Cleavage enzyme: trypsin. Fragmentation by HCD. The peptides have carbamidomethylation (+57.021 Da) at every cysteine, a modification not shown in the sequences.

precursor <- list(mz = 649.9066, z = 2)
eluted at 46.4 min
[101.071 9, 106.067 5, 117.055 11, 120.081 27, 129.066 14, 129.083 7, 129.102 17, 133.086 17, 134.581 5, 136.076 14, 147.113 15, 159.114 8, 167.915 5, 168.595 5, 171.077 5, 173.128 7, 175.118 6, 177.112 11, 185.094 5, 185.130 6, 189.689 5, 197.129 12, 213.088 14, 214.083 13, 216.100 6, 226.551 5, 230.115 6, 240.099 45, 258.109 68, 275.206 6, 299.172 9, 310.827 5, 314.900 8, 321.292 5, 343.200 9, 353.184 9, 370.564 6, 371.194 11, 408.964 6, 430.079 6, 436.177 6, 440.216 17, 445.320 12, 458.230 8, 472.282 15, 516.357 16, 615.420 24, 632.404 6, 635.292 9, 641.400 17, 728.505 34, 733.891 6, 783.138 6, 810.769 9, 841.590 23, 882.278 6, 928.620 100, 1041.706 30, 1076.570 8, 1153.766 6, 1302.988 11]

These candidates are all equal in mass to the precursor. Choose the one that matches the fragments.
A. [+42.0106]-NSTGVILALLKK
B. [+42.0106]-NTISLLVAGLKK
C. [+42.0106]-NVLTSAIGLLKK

B - [+42.0106]-NTISLLVAGLKK.

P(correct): 0.99
Fragment ions: 129.066 = a1, 129.102 = y1-H2O, 147.113 = y1, 230.115 = a2, 240.099 = b2-H2O, 258.109 = b2, 275.206 = y2, 343.200 = a3, 353.184 = b3-H2O, 371.194 = b3, 440.216 = b4-H2O, 458.230 = b4, 516.357 = y5, 615.420 = y6, 641.400 = precursor-NH3++, 728.505 = y7, 841.590 = y8, 928.620 = y9, 1041.706 = y10